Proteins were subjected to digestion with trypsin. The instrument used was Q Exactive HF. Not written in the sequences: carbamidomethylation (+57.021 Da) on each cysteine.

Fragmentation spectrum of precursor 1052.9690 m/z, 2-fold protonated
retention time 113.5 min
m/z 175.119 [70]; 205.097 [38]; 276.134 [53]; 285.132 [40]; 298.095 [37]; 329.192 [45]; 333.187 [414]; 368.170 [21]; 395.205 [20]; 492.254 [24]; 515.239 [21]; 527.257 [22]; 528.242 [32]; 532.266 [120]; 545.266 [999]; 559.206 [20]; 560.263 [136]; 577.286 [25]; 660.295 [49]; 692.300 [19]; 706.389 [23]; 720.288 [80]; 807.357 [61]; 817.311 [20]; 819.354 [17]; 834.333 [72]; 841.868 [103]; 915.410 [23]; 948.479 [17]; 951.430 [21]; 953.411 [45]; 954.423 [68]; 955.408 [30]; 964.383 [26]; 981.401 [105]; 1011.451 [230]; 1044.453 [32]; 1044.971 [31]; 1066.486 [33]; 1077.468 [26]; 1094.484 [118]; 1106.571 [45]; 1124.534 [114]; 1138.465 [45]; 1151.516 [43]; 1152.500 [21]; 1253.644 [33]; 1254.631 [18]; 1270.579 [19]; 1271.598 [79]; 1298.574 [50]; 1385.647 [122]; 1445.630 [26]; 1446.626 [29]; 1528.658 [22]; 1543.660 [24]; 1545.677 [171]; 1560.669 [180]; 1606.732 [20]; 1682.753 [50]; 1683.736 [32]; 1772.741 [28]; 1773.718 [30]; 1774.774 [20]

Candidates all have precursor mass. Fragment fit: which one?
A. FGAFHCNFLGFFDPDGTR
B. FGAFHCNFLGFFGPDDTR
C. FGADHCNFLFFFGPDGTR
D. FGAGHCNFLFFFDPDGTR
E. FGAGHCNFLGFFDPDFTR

Result: A, FGAFHCNFLGFFDPDGTR.

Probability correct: 99%
Interpreted peaks: y1 (175.119), y3 (333.187), y5 (545.266), y6 (660.295), y7 (807.357), y8 (954.423), y9 (1011.451), y10 (1124.534), y11 (1271.598), y12 (1385.647), y13 (1545.677), y14 (1682.753), y14++ (841.868), y15++ (915.410), b2 (205.097), b3 (276.134), b5 (560.263), b6 (720.288), b7 (834.333), b8 (981.401), b9 (1094.484), b10 (1151.516), b11 (1298.574), b12 (1445.630), b13 (1560.669), b15 (1772.741), y5-H2O (527.257), y5-NH3 (528.242), y13-NH3 (1528.658), b7-NH3 (817.311), b8-NH3 (964.383), b9-NH3 (1077.468), b13-NH3 (1543.660), a5 (532.266), a6 (692.300), a8 (953.411), a9 (1066.486), a11 (1270.579), precursor-NH3++ (1044.453), int FH (285.132), int HC (298.095), int FHCN (559.206), b12 iso1 (1446.626)